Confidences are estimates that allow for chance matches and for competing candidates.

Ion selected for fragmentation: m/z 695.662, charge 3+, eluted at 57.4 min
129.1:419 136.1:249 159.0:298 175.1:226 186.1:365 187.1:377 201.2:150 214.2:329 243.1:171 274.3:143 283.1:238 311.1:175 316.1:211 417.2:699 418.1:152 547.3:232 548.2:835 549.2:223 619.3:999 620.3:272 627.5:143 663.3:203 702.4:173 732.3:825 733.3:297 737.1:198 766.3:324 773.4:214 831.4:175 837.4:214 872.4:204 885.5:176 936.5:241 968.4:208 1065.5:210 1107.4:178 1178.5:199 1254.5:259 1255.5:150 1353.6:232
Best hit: GEEFEGGKASDFVLAMGQGR
Confidence: very high
Competing matches: none found
Formula: C89H137N25O31S
Calculated monoisotopic mass: 2083.9633 Da
Explained intensity: 62%
What each peak is:
  159.0 a2
  175.1 y1
  187.1 b2
  214.2 y2-H2O
  316.1 b3
  417.2 y4
  418.1 y4 iso1
  547.3 y10++
  548.2 y5
  549.2 y5 iso1
  619.3 y6
  620.3 y6 iso1
  732.3 y7
  733.3 y7 iso1
  831.4 y8
  885.5 y17++
  1107.4 b11
  1254.5 b12
  1255.5 b12 iso1
  1353.6 b13

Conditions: Proteins were cut into peptides with trypsin. Note that the data were acquired on Orbitrap Fusion with HCD fragmentation. Expect fragment mass errors of up to 0.5 m/z.